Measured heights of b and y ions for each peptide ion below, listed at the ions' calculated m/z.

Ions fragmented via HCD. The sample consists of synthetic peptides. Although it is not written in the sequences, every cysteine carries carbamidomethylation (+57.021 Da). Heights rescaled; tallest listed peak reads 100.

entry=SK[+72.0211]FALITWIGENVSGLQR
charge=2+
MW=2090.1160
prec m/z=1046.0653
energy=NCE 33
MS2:
mz=175.119, rel=12, ann=y1
mz=288.155, rel=49, ann=b2
mz=303.178, rel=6, ann=y2
mz=416.262, rel=3, ann=y3
mz=435.224, rel=48, ann=b3
mz=473.283, rel=11, ann=y4
mz=506.261, rel=34, ann=b4
mz=560.315, rel=16, ann=y5
mz=619.345, rel=19, ann=b5
mz=659.383, rel=6, ann=y6
mz=732.429, rel=3, ann=b6
mz=773.426, rel=16, ann=y7
mz=833.477, rel=4, ann=b7
mz=902.469, rel=10, ann=y8
mz=959.490, rel=82, ann=y9
mz=1002.549, rel=2, ann=y17++
mz=1072.575, rel=58, ann=y10
mz=1258.654, rel=48, ann=y11
mz=1359.702, rel=100, ann=y12
mz=1472.786, rel=47, ann=y13
mz=1585.870, rel=19, ann=y14
mz=1656.907, rel=9, ann=y15
mz=1803.975, rel=6, ann=y16
END

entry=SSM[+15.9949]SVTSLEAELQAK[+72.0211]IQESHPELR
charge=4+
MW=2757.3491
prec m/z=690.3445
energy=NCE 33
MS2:
mz=175.119, rel=3, ann=y1
mz=288.203, rel=3, ann=y2
mz=409.139, rel=1, ann=b4
mz=417.246, rel=1, ann=y3
mz=498.249, rel=1, ann=y8++
mz=508.207, rel=1, ann=b5
mz=514.298, rel=11, ann=y4
mz=554.791, rel=3, ann=y9++
mz=609.255, rel=1, ann=b6
mz=651.357, rel=3, ann=y5
mz=654.849, rel=4, ann=y10++
mz=690.367, rel=100, ann=y11++
mz=696.287, rel=1, ann=b7
mz=738.389, rel=5, ann=y6
mz=754.397, rel=3, ann=y12++
mz=809.371, rel=1, ann=b8
mz=810.939, rel=2, ann=y13++
mz=867.432, rel=5, ann=y7
mz=875.460, rel=2, ann=y14++
mz=910.979, rel=1, ann=y15++
mz=938.414, rel=1, ann=b9
mz=975.500, rel=1, ann=y16++
mz=995.490, rel=8, ann=y8
mz=1009.451, rel=1, ann=b10
mz=1108.575, rel=7, ann=y9
mz=1138.493, rel=1, ann=b11
mz=1308.691, rel=2, ann=y10
mz=1379.728, rel=2, ann=y11
END

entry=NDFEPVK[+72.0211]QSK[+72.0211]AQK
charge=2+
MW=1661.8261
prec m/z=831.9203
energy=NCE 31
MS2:
mz=147.113, rel=63, ann=y1
mz=230.077, rel=56, ann=b2
mz=346.208, rel=15, ann=y3
mz=377.146, rel=54, ann=b3
mz=381.211, rel=6, ann=y6++
mz=506.188, rel=22, ann=b4
mz=546.325, rel=22, ann=y4
mz=603.241, rel=2, ann=b5
mz=633.357, rel=19, ann=y5
mz=717.385, rel=4, ann=y11++
mz=761.415, rel=22, ann=y6
mz=961.531, rel=52, ann=y7
mz=1157.652, rel=100, ann=y9
mz=1286.695, rel=19, ann=y10
END

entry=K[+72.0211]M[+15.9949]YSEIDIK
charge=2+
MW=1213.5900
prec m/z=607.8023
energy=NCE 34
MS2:
mz=147.113, rel=67, ann=y1
mz=260.197, rel=100, ann=y2
mz=348.159, rel=52, ann=b2
mz=375.224, rel=32, ann=y3
mz=478.207, rel=2, ann=b7++
mz=488.308, rel=20, ann=y4
mz=511.222, rel=20, ann=b3
mz=598.254, rel=6, ann=b4
mz=617.350, rel=9, ann=y5
mz=704.383, rel=32, ann=y6
mz=727.297, rel=11, ann=b5
mz=840.381, rel=2, ann=b6
mz=867.446, rel=93, ann=y7
mz=955.408, rel=11, ann=b7
mz=1014.481, rel=18, ann=y8
END